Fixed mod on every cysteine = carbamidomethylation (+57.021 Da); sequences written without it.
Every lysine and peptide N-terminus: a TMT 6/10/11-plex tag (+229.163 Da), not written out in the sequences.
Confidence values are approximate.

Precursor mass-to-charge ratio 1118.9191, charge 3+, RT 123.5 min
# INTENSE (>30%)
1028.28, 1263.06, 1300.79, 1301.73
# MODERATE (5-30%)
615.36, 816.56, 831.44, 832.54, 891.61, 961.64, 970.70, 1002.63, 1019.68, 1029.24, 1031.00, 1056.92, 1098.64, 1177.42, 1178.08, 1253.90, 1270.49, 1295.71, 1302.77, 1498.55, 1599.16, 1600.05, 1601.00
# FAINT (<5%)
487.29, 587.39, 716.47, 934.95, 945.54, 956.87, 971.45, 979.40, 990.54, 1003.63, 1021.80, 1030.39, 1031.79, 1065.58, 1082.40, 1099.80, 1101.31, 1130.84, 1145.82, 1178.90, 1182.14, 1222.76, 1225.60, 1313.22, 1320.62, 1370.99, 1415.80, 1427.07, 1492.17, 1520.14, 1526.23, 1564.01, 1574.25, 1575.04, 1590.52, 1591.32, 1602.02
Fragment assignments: 816.56 [y7], 945.54 [y8 +E], 1002.63 [y9 +G], 1300.79 [y12 +GLQ], 1415.80 [y13 +D], 1145.82 [y19²⁺], 1263.06 [y21²⁺ +YA], 1370.99 [y23²⁺ +TD], 487.29 [b3 +SGL], 615.36 [b4 +Q], 716.47 [b5 +T], 831.44 [b6 +D], 1065.58 [b8 +YA], 1295.71 [b10 +TE], 891.61 [b12²⁺ +KE], 934.95 [b13²⁺ +S], 970.70 [b14²⁺ +A], 1028.28 [b15²⁺ +D], 1056.92 [b16²⁺ +G], 1177.42 [b18²⁺ +LQ], 832.54 [b6 13C], 1003.63 [y9 13C], 1301.73 [y12 13C]
Top hit: SGLQTDYATEKESADGLQGETQLLVSR (secure)
Modifications: only the fixed ones
Elemental formula: C137[13C]8H238N36[15N]2O52
Error: -0.0 ppm
Matched intensity: 61%
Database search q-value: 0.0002
From protein: Proliferation marker protein Ki-67 (MKI67, P46013)
Location: 264-290
Measured neutral mass: 3353.735 Da

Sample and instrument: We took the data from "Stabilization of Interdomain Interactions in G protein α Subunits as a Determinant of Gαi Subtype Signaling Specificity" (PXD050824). Biological source: Homo sapiens. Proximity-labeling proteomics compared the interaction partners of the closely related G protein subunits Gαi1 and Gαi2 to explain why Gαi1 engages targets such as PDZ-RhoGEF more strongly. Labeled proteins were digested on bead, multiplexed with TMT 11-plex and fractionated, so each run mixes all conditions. The peptides result from digestion with trypsin. Setup: Orbitrap Fusion, CID. MS2 resolution: low (0.5 m/z tolerance).